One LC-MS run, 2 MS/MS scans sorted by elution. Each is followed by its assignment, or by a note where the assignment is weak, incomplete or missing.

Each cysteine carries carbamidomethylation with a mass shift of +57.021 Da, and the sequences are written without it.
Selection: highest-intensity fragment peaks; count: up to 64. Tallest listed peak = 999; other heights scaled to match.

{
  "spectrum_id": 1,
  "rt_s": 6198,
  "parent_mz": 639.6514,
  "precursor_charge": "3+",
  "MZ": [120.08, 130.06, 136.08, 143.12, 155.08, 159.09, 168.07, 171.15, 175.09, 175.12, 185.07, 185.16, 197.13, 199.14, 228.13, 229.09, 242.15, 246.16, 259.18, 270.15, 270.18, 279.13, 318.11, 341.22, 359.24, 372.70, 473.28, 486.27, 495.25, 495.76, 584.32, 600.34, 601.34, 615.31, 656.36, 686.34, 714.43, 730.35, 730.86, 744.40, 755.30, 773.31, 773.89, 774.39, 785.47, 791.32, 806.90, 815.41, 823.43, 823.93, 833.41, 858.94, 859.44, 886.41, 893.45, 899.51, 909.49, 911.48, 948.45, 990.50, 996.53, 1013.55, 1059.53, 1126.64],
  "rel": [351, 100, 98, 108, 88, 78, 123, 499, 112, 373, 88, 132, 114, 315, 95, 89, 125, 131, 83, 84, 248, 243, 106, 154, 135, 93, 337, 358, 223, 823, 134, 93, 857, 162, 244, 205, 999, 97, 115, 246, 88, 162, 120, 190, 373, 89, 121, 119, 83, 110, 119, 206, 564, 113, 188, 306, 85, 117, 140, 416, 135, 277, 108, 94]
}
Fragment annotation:
| m/z | ion |
|---|---|
| 159.09 | imm W |
| 175.09 | a1 |
| 175.12 | y1 |
| 246.16 | y2 |
| 318.11 | b2 |
| 359.24 | y3 |
| 473.28 | y4 |
| 584.32 | y5-NH3 |
| 601.34 | y5 |
| 714.43 | y6 |
| 773.31 | b7-H2O |
| 785.47 | y7 |
| 791.32 | b7 |
| 899.51 | y8 |
| 996.53 | y9-NH3 |
| 1013.55 | y9 |
| 1126.64 | y10 |
Leading candidate: W(ox)DATATELNNALQNLAR
Match confidence: moderate
Other contenders: none
Neutral mass: 1915.932 Da

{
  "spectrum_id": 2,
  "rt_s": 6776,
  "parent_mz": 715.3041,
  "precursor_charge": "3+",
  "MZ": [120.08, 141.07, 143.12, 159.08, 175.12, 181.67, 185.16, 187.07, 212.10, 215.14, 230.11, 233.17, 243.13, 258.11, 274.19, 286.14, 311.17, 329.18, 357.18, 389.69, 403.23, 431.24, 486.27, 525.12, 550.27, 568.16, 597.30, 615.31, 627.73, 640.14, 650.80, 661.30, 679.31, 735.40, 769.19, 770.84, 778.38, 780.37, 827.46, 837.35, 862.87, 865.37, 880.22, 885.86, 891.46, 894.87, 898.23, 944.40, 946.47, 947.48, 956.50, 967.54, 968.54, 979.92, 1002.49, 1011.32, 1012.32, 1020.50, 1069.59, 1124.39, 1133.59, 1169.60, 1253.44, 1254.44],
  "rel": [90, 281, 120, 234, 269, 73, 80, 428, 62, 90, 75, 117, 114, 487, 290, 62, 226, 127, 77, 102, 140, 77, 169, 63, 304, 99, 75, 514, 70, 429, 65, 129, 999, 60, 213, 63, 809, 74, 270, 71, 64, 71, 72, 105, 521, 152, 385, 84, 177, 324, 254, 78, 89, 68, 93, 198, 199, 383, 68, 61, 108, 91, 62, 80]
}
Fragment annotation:
| m/z | ion |
|---|---|
| 159.08 | a2 |
| 175.12 | y1 |
| 187.07 | b2 |
| 215.14 | int EL-CO |
| 230.11 | a3 |
| 243.13 | int EL |
| 258.11 | b3 |
| 274.19 | y2 |
| 286.14 | int DAV |
| 329.18 | a4 |
| 357.18 | b4 |
| 389.69 | y6++ |
| 403.23 | y3 |
| 486.27 | y4-CH4SO |
| 525.12 | b5 |
| 550.27 | y4 |
| 615.31 | y5-CH4SO |
| 640.14 | b6 |
| 661.30 | y5-H2O |
| 679.31 | y5 |
| 769.19 | b7 |
| 778.38 | y6 |
| 827.46 | y7-CH4SO |
| 880.22 | b8-H2O |
| 885.86 | y14-NH3++ |
| 891.46 | y7 |
| 898.23 | b8 |
| 956.50 | y8-CH4SO |
| 1002.49 | y8-H2O |
| 1011.32 | b9 |
| 1012.32 | b9 isotope |
| 1020.50 | y8 |
| 1069.59 | y9-CH4SO |
| 1124.39 | b10 |
| 1133.59 | y9 |
| 1253.44 | b11 |
| 1254.44 | b11 isotope |
Leading candidate: ADAVDDEELLELVEM(ox)EVR with an iron(III) ion in place of three protons (+52.911 Da); the site is not settled
Match confidence: high
Other contenders: none
Taxon: Mycobacterium tuberculosis
Neutral mass: 2142.890 Da

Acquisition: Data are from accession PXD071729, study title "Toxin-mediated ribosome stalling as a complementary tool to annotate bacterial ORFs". Sample organism: Mycobacterium tuberculosis H37Rv. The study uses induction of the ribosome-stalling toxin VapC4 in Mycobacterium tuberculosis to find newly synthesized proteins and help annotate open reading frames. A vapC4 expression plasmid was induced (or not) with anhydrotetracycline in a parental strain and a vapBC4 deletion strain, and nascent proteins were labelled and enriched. Enzyme: trypsin. Spectrometer: Orbitrap Eclipse.